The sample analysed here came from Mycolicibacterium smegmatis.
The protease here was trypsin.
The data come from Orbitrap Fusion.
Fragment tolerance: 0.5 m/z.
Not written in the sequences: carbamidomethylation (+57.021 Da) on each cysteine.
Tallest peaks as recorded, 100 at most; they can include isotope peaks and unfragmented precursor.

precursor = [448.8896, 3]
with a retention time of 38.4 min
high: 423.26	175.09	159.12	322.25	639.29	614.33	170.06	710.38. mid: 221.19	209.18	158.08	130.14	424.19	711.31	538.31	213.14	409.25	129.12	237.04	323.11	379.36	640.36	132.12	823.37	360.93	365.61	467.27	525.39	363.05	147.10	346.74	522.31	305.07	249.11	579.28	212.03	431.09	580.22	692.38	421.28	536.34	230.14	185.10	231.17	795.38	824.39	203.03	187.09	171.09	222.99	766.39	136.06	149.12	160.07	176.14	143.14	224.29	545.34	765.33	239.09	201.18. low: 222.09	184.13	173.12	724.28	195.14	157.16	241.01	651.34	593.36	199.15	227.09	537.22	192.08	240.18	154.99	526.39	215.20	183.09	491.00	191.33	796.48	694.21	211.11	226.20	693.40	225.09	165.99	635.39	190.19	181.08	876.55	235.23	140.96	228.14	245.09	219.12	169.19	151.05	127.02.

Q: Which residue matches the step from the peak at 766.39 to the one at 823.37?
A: The step is 56.98; glycine (G) has residue mass 57.02 and matches it.

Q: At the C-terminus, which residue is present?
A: Arginine, symbol R.

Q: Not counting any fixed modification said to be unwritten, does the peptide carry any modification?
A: None.

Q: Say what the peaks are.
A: y1 +R (175.09), y3 +TF (423.26), y4 +V (522.31), y5 +G (579.28), b2 +LA (185.10), b4 +HV (421.28), b5 +D (536.34), b6 +D (651.34), b7 +D (766.39), b8 +G (823.37), y1-NH3 (158.08), y2 or b3 (322.25), y3 isotope (424.19)

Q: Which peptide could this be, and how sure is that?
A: LAHVDDDGVTFR (confident)

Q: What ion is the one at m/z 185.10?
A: The identity of the m/z 185.10 peak is b2: the first 2 residues (LA), charge 1+.

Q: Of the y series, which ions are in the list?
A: y1, y3, y4 and y5.

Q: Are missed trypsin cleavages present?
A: Count: 0.